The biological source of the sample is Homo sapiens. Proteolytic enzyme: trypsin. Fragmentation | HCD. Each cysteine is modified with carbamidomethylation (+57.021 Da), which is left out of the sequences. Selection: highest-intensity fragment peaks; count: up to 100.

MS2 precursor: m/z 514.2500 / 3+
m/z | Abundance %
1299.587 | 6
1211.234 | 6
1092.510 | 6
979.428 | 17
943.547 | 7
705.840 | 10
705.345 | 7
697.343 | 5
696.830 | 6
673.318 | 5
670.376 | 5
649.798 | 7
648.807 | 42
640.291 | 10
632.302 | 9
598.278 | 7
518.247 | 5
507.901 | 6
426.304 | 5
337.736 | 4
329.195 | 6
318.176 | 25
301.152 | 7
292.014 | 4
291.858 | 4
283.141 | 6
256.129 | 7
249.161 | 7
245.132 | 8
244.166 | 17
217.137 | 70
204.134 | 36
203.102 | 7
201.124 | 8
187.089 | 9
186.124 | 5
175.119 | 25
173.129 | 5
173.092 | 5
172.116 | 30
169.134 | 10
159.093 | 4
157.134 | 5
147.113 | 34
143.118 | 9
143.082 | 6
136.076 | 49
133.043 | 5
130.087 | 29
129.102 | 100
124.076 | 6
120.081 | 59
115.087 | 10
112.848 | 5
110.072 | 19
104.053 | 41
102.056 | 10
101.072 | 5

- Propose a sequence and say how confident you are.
  #1 MLTERMFNAENGK: highly likely, 90%

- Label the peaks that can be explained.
  m/z 147.11: y1
m/z 204.13: y2
m/z 318.18: y3
m/z 632.30: y6
m/z 598.28: y10^2
m/z 648.81: y11^2
m/z 705.35: y12^2
m/z 245.13: b2
m/z 129.10: y1-H2O
m/z 130.09: y1-NH3
m/z 186.12: y2-H2O
m/z 301.15: y3-NH3
m/z 640.29: y11-NH3^2
m/z 696.83: y12-NH3^2
m/z 217.14: a2
m/z 102.06: immonium E
m/z 104.05: immonium M
m/z 120.08: immonium F

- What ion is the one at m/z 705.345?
  The ion y12^2 gives the peak at m/z 705.345; it corresponds to the last 12 residues (LTERMFNAENGK), charge 2+.